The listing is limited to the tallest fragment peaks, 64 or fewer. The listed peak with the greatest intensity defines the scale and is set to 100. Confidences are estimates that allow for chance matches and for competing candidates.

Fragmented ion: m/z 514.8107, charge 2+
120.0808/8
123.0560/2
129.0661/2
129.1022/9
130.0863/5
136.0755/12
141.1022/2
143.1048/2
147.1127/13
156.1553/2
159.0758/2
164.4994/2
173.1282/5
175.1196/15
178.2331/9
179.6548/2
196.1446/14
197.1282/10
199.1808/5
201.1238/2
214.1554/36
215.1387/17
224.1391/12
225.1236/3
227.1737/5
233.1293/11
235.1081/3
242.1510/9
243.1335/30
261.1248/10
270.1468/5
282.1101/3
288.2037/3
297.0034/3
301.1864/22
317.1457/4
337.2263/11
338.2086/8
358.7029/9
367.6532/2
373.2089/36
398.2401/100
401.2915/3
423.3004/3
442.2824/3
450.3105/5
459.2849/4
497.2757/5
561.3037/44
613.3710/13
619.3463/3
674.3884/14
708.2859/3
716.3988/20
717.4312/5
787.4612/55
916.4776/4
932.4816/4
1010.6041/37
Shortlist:
1) QILIYPPGK: high, 99%
Modifications: none; Theoretical neutral mass: 1027.6066 Da; Precursor error: +0.2 ppm; Explained intensity: 50%; Bonds covered: 6 of 8; Neutral mass: 1027.607 Da; Stretches of unproven order: Q1-I2, P7-G8
Ion assignments: 129.1022 = y1-H2O | 130.0863 = y1-NH3 | 136.0755 = immonium Y | 147.1127 = y1 | 199.1808 = int. IL-CO | 214.1554 = a2 | 224.1391 = b2-H2O | 225.1236 = b2-NH3 | 227.1737 = int. IL | 233.1293 = int. YP-CO | 242.1510 = b2 | 261.1248 = int. YP | 301.1864 = y3 | 337.2263 = b3-H2O | 338.2086 = b3-NH3 | 398.2401 = y4 | 450.3105 = b4-H2O | 561.3037 = y5 | 613.3710 = b5-H2O | 674.3884 = y6

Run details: The study covers Spodoptera frugiperda and Trichoplusia ni. Sample details: strain: High Five; material: cells; extract: tryptic peptides, high pH reversed-phase prefractionated; method: MaxQuant Andromeda peak list, HCD FTMS. The digest was prepared with trypsin. Where isotope peaks gave a fragment's charge, it was converted to its singly charged m/z.